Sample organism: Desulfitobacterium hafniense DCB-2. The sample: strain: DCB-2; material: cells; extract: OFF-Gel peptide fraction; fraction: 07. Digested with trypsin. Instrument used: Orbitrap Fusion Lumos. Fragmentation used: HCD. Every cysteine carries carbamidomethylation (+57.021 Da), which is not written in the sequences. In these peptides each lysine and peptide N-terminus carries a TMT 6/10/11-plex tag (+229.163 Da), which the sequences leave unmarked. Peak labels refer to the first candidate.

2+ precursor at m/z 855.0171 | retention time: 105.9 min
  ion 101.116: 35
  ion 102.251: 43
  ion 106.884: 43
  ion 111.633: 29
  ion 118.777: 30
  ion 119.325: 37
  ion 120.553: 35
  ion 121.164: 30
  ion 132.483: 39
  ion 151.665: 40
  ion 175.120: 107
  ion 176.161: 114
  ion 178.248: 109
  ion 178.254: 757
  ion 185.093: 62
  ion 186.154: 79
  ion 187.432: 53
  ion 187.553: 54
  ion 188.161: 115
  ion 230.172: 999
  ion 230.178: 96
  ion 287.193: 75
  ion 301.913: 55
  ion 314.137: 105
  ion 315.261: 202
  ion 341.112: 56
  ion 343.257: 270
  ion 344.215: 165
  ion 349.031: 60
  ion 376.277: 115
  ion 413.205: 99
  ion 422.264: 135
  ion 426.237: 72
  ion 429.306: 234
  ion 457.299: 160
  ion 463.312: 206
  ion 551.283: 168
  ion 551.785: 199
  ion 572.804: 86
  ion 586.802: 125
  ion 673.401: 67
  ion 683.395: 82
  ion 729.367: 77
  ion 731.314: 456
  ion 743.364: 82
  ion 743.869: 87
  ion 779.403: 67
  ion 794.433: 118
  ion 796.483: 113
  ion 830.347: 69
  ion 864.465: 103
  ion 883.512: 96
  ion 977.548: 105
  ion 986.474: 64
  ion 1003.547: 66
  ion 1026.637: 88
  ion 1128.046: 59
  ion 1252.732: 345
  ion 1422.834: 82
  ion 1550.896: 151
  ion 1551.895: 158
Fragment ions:
175.12,y1
230.17,intact tag
287.19,b1
344.22,b2
429.31,a3
457.30,b3
683.40,b5
796.48,b6
883.51,b7
1026.64,y9
1252.73,y11
1422.83,y13
Interpretation: GGLPELSPSLQIIR
Confidence: 99%
Elemental formula: C74[13C]4H134N19[15N]O22
Precursor error: +6.5 ppm
Bond coverage: 7 of 13
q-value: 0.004
Source protein: Non-specific serine/threonine protein kinase (Dhaf_2499, B8FUB3)
Location: 258-271
Organism: Desulfitobacterium hafniense
Neutral mass: 1708.020 Da
Stretches of unproven order: P4-E5, P8-I13